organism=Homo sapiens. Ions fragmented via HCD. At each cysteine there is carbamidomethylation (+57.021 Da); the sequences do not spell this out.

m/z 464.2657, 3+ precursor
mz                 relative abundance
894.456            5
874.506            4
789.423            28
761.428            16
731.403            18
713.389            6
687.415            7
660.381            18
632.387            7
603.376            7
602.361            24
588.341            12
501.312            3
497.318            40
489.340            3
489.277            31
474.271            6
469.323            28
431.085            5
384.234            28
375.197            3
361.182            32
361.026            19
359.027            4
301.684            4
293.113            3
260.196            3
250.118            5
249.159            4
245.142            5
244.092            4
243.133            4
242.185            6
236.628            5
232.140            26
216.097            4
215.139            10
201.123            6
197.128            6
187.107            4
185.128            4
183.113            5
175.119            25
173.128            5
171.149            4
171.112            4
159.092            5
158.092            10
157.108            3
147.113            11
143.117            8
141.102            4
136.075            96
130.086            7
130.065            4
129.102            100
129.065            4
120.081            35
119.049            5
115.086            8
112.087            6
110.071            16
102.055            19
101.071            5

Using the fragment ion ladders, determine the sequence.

The uncharged mass of the precursor at m/z 464.2657 (3+) is 1389.775 Da.

y ladder, read from the C-terminal end, beginning with water plus a proton (19.018):
y1 175.119: +156.101 = R
y2 232.140: +57.021 = G
y3 361.182: +129.042 = E
y4 489.277: +128.095 = K
y5 602.361: +113.084 = L/I
y6 731.403: +129.042 = E
How far from the last y ion to MH+? 659.38 = a stretch that the mass alone does not identify

Starting from a proton (1.007), the b series reads from the N-terminus:
b? 384.234: +383.227 = a stretch that the mass alone does not identify
b? 497.318: +113.084 = L/I
b? 660.381: +163.063 = Y
b? 789.423: +129.042 = E

Combined: [gap 383.227]LYELKEGR. These steps give only the mass of each gap. Mass does not tell L from I, so L stands for either.

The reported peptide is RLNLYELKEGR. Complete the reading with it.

- RLN: calculated 383.228, observed 383.227
Calculated mass 1389.773 Da; observed 1389.775 Da.

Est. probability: 0.99
Identified fragments:
102.055: Imm-E
112.087: Imm-R-NH3
136.075: Imm-Y
157.108: y1-H2O
158.092: y1-NH3
175.119: y1
215.139: internal-EL-CO
232.140: y2
236.628: y4-NH3 2+
242.185: internal-LK
243.133: internal-EL
245.142: y4 2+
293.113: internal-YE
301.684: y5 2+
361.182: y3
384.234: b3
469.323: a4
489.277: y4
497.318: b4
602.361: y5
632.387: a5
660.381: b5
713.389: y6-H2O
731.403: y6
761.428: a6
789.423: b6